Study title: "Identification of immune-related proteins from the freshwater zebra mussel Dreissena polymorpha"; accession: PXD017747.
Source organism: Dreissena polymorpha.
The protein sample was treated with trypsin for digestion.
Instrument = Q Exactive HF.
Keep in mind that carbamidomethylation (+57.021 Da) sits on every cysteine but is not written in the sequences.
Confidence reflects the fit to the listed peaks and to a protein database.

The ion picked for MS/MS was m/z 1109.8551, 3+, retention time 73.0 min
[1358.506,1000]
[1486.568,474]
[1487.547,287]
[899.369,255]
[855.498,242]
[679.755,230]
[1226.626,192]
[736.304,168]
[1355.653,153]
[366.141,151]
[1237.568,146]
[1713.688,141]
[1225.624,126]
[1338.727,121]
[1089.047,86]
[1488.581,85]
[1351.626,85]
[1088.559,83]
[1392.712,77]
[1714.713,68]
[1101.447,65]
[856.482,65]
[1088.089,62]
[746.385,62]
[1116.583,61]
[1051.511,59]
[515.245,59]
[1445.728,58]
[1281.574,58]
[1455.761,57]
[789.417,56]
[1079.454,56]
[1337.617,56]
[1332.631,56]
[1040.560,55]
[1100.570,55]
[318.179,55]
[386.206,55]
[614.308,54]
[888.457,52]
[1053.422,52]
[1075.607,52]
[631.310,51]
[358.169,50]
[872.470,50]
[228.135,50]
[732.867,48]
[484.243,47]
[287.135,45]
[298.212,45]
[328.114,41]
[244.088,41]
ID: RILGEATM(ox)YADNIDTEYEADMELHLVNGK
Chance of being right: 90%
Alternatives: none
Modifications: oxidation on M8
Error: -0.0 ppm
Matched intensity: 14%
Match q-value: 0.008
Neutral mass: 3326.543 Da
Order not fixed by the main ion series: R1-M8, A10-D11, D14-Y17, A19-D20, M21-V26, N27-K29
Fragment ions: 1226.626 y11 | 1355.653 y12 | 1237.568 b11 | 1351.626 b12 | 1051.511 b9 | 1040.560 y9 | 318.179 y3 | 888.457 b8 | 732.867 b13^2
Probable second peptide in the scan: TANVEVKIPDSALFQGGIGAPCSDYGGECSAR [z=3] - 287.135 b3 | 515.245 b5 | 614.308 b6 | 736.304 y7 | 899.369 y8 | 1338.727 b13 | 1358.506 y12 | 1486.568 y14 | 1713.688 y17